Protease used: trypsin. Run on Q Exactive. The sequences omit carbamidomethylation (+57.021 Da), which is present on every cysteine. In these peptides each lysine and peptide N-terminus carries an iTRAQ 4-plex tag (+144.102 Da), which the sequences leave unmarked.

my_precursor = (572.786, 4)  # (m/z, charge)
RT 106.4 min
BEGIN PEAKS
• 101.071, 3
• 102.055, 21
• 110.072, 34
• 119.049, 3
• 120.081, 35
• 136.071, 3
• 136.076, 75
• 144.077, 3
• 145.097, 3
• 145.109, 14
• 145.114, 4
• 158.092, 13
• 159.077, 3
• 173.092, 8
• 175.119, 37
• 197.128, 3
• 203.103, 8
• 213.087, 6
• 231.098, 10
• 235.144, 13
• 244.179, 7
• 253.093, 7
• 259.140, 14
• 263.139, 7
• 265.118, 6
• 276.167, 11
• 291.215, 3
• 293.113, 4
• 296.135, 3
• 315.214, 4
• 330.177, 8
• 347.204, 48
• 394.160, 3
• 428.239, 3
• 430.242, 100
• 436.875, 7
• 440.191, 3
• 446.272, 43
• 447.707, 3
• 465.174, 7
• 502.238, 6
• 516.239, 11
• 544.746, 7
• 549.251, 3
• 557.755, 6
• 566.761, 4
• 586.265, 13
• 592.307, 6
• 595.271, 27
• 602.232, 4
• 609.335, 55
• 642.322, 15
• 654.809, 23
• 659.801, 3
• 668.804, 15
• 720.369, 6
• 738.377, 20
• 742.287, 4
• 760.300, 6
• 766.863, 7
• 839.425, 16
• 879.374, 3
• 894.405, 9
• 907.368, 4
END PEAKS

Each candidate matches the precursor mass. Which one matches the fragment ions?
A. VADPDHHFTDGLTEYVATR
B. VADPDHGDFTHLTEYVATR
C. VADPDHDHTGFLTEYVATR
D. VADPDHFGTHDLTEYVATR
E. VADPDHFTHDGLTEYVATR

C = VADPDHDHTGFLTEYVATR. Matched fragment ions of the b and y series: 12 for A, 12 for B, 17 for C, 12 for D and 12 for E.

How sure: secure
Fragment matches: 102.055 (E immonium); 110.072 (H immonium); 120.081 (F immonium); 136.076 (Y immonium); 145.097 (internal AT-CO); 145.109 (tag ion); 158.092 (y1-NH3); 159.077 (internal TG); 173.092 (internal AT); 175.119 (y1); 203.103 (internal TE-CO); 213.087 (internal DP); 231.098 (internal TE); 235.144 (internal YV-CO); 244.179 (b1); 253.093 (internal DH); 259.140 (y2-NH3); 263.139 (internal YV); 265.118 (internal EY-CO); 276.167 (y2); 293.113 (internal EY); 296.135 (internal HTG); 315.214 (b2); 330.177 (y3-NH3); 347.204 (y3); 394.160 (internal TEY); 430.242 (b3); 446.272 (y4); 447.707 (b7++); 465.174 (internal DPDH); 516.239 (b8++); 557.755 (b9-H2O++); 566.761 (b9++); 586.265 (b10-H2O++); 592.307 (y5-NH3); 595.271 (b10++); 602.232 (internal PDHDH); 609.335 (y5); 642.322 (b5); 659.801 (b11-H2O++); 668.804 (b11++); 720.369 (y6-H2O); 738.377 (y6); 766.863 (b13-H2O++); 839.425 (y7); 894.405 (b7)